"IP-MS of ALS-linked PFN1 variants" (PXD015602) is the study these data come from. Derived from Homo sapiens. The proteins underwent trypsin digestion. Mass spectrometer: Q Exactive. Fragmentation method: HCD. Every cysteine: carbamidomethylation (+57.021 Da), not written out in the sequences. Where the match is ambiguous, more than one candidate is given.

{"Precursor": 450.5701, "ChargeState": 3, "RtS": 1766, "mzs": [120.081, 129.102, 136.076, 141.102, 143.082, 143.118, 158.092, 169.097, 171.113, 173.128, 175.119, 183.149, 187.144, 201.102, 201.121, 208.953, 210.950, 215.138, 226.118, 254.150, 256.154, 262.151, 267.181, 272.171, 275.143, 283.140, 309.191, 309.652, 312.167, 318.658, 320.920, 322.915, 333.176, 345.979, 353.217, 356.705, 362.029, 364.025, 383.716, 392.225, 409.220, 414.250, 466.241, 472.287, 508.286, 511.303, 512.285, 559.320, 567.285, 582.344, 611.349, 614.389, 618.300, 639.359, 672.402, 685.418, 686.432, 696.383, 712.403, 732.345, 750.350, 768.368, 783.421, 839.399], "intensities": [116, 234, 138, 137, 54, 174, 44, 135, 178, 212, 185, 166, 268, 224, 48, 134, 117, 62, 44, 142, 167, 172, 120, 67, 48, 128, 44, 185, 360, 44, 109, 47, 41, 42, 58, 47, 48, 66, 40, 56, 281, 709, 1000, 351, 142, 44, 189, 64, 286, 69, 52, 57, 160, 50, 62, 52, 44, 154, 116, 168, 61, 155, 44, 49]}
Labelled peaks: 175.119 [y1 +R], 262.151 [y2 +S], 409.220 [y3 +F], 466.241 [y4 +G], 567.285 [y5 +T], 768.368 [y8 +GGS], 839.399 [y9 +A], 158.092 [b2(2+) +KW], 414.250 [b3 +V], 511.303 [b4 +P], 256.154 [b4(2+)], 582.344 [b5 +A], 639.359 [b6 +G], 696.383 [b7 +G], 783.421 [b8 +S], 275.143 [y5-H2O(2+)], 318.658 [y6-H2O(2+)], 750.350 [y8-H2O], 141.102 [internal PA-CO], 169.097 [internal PA], 226.118 [internal PAG], 283.140 [internal PAGG], 120.081 [Imm-F]
What it could be:
  KWVPAGGSTGFSR | confident, 99%
PTMs: none
Error: -0.2 ppm
Matched intensity: 46%
Cleavages seen: 11 of 12
Protein match: Protein enabled homolog (ENAH, Q8N8S7)
Protein positions: 22-34
Taxon: Homo sapiens
Precursor neutral mass: 1348.688 Da